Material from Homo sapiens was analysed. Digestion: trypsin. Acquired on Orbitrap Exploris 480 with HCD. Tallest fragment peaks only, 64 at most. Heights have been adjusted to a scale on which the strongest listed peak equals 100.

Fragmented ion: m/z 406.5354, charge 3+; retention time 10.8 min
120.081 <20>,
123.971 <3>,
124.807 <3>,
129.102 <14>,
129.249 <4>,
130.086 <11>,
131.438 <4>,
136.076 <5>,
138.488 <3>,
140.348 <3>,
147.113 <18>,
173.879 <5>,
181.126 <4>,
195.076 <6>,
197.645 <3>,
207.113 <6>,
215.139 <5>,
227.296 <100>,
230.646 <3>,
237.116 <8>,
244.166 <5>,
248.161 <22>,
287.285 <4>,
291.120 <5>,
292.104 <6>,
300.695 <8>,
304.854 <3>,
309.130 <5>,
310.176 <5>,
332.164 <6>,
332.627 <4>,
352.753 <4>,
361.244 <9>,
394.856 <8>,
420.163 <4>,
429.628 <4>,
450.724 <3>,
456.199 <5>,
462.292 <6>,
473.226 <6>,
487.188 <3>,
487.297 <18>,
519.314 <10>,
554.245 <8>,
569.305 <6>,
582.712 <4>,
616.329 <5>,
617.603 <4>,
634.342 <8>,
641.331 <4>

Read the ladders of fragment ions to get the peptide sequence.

Precursor (3+) at m/z 406.5354: neutral mass 1216.584 Da.

y ladder as read from the C-terminus, with water plus a proton (19.018) as the base:
y1 147.113: +128.095 = K
y2 248.161: +101.048 = T
y3 361.244: +113.083 = L/I
y4 462.292: +101.048 = T
y5 519.314: +57.022 = G
y6 634.342: +115.028 = D
Remaining mass between the last y ion and MH+: 583.25 = a gap, left open

Series: b; read from: N-terminus; start: a proton (1.007):
b(n) 309.130: +308.123 = a gap, left open
b(n) 456.199: +147.069 = F

Joining the ladders at b 456.199 and y 634.342: 128.06 = Q

Combined: <308.123>FQDGTLTK. These steps give only the mass of each gap. L = Leu or Ile.

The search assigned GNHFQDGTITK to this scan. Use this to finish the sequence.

GNH accounts for the 308.123 gap (calc. 308.123).
Whole peptide: calculated 1216.584 Da, measured 1216.584.

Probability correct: 99%
Fragment assignments: imm. F = 120.081; y_1-H2O = 129.102; y_1-NH3 = 130.086; y_1 = 147.113; y_3++ = 181.126; y_2 = 248.161; b_3-H2O = 291.120; b_3-NH3 = 292.104; b_3 = 309.130; y_3 = 361.244; b_4 = 456.199; y_4 = 462.292; y_5 = 519.314; y_6-H2O = 616.329; y_6 = 634.342